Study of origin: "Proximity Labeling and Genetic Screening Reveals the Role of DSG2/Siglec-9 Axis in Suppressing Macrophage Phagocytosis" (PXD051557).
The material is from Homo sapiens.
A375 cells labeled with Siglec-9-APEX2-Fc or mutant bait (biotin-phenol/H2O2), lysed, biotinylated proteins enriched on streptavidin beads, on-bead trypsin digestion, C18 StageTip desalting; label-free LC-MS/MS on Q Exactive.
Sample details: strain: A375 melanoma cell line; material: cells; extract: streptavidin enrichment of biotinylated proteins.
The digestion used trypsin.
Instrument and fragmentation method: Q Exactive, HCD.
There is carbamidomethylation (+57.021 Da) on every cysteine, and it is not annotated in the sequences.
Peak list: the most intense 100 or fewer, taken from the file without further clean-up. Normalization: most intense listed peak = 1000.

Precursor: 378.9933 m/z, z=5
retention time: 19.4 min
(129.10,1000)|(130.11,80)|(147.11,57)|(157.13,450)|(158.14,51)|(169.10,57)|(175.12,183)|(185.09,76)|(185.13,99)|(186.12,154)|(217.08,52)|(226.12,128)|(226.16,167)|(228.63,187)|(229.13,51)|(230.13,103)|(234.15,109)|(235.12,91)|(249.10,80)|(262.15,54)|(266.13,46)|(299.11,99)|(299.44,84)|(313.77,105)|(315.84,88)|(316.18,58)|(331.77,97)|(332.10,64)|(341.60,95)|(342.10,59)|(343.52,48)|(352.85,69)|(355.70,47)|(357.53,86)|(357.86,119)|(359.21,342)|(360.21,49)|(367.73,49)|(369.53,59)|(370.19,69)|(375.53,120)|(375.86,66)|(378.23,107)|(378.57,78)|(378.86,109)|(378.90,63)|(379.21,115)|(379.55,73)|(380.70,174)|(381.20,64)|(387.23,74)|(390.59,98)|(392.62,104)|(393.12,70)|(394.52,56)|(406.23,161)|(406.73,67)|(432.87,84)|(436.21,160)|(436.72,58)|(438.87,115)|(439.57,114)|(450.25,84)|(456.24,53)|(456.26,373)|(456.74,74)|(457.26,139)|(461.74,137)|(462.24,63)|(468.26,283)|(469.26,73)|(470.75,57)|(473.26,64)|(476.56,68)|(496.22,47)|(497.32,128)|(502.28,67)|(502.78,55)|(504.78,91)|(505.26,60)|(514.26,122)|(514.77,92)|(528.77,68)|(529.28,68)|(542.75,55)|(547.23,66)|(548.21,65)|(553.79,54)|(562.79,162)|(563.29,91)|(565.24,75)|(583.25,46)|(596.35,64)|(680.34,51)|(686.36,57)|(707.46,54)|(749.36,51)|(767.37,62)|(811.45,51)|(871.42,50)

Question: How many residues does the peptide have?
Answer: 17 residues long.

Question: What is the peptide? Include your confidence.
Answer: ALQHTESPSETNKPHSK 99%

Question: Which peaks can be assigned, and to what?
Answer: 147.11 = y1, 234.15 = y2, 468.26 = y4, 596.35 = y5, 355.70 = y6^2, 811.45 = y7, 406.23 = y7^2, 470.75 = y8^2, 514.26 = y9^2, 562.79 = y10^2, 375.53 = y10^3, 185.13 = b2, 450.25 = b4, 680.34 = b6, 767.37 = b7, 129.10 = y1-18, 226.12 = y4-17^2, 461.74 = y8-18^2, 462.24 = y8-17^2, 505.26 = y9-18^2, 553.79 = y10-18^2, 749.36 = b7-18, 157.13 = a2, 379.21 = internal LQH, 496.22 = internal QHTE, 130.11 = y1-18 13C, 158.14 = a2 13C, 375.86 = y10^3 13C, 406.73 = y7^2 13C, 469.26 = y4 13C, 514.77 = y9^2 13C, 563.29 = y10^2 13C

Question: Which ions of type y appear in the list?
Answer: y1, y2, y4, y5, y6, y7, y8, y9 and y10.